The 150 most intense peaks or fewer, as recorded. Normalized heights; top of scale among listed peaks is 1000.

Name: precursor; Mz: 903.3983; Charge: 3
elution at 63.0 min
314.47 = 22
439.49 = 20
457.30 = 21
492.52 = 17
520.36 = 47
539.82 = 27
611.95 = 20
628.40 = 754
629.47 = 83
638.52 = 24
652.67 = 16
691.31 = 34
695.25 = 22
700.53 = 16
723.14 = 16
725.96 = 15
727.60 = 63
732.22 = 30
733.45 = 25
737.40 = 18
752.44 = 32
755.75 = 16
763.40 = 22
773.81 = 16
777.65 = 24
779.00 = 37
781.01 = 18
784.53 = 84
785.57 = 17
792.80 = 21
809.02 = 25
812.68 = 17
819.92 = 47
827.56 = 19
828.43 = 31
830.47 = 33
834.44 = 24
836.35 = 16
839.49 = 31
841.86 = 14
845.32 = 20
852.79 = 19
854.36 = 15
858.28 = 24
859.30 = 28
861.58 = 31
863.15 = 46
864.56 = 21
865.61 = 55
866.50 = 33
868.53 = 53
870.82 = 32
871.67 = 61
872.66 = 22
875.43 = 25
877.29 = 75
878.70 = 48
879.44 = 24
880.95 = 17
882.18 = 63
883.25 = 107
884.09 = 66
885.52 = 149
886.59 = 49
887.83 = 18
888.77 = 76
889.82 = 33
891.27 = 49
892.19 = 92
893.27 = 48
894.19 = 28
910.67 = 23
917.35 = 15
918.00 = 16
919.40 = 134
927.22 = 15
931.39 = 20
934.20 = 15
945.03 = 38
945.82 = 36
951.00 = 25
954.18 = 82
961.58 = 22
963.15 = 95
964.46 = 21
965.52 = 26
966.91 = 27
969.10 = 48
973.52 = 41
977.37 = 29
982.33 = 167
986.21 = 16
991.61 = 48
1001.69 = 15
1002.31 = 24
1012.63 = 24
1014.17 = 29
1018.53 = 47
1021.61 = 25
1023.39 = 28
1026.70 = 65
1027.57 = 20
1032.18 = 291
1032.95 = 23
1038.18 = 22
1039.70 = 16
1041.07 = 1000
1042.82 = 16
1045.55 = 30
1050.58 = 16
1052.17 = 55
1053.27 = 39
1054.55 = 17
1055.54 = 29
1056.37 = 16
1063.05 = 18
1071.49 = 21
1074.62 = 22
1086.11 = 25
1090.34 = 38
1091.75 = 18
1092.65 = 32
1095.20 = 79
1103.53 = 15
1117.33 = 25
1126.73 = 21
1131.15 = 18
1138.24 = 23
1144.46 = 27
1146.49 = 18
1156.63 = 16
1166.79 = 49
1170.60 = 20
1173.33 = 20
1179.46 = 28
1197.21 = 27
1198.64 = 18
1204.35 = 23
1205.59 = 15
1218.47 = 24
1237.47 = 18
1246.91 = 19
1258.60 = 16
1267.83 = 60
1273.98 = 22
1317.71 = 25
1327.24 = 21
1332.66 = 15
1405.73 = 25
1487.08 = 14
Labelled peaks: 628.40: y5, 727.60: y6, 784.53: y7, 871.67: y8, 520.36: b4, 919.40: b15++, 963.15: b16++, 1041.07: b18++, 954.18: b16-H2O++, 982.33: b17-H2O++, 1032.18: b18-H2O++, 629.47: y5 iso1, 785.57: y7 iso1, 872.66: y8 iso1
Best hit: WSFVSSDNM(+15.99)EQYM(+15.99)EASGVPENLR (0.99)
PTMs: oxidation on M9 and oxidation on M13
Calculated monoisotopic mass: 2707.1530 Da
Precursor error: +7.4 ppm

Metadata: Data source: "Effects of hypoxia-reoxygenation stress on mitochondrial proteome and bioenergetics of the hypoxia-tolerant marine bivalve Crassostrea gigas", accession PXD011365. Sampled organism(s): Magallana gigas. The sample: material: gill mitochondria. Digestion protease: trypsin. Precursor fragmentation: CID. Fragments were measured at unit resolution, so match them within 0.5 m/z.